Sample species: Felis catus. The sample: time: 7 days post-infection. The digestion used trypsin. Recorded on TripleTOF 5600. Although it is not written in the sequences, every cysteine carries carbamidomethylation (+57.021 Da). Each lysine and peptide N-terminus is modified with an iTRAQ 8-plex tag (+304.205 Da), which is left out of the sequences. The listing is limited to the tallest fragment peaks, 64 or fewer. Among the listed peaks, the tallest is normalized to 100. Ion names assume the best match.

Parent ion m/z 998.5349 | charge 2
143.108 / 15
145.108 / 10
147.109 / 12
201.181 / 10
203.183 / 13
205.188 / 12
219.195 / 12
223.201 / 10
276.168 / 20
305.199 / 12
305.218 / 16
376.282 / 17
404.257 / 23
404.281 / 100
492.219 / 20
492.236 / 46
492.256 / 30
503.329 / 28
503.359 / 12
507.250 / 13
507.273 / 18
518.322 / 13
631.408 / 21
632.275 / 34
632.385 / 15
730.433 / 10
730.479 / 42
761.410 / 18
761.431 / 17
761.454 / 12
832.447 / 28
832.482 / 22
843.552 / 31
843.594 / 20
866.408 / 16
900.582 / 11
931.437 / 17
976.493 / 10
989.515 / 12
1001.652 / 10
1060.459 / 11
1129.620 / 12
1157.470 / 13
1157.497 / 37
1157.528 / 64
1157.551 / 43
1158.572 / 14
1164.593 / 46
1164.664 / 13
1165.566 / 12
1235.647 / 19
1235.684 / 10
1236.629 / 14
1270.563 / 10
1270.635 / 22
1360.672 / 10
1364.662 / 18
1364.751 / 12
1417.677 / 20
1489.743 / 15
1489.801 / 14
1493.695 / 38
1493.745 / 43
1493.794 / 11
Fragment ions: 276.168 -> y2 | 376.282 -> a1 | 404.281 -> b1 | 492.236 -> y4 | 503.359 -> b2 | 632.385 -> b3 | 761.431 -> b4 | 832.482 -> b5 | 989.515 -> p-H2O²⁺ | 1129.620 -> b8 | 1164.593 -> y10 | 1235.647 -> y11 | 1364.662 -> y12 | 1493.695 -> y13
Proposed peptides:
#1 VVEEAPSIFLDSETR, 99%
Modifications: only the fixed ones; Theoretical neutral mass: 1995.0467 Da; Error: +4.3 ppm; Explained intensity: 30%; Bond coverage: 8 of 14; Source protein: Propionyl-CoA carboxylase alpha chain, mitochondrial (PCCA, A0ABI7WMW2); Neutral mass: 1995.055 Da; Order not shown by the fragments: P6-I8, F9-D11, S12-E13, T14-R15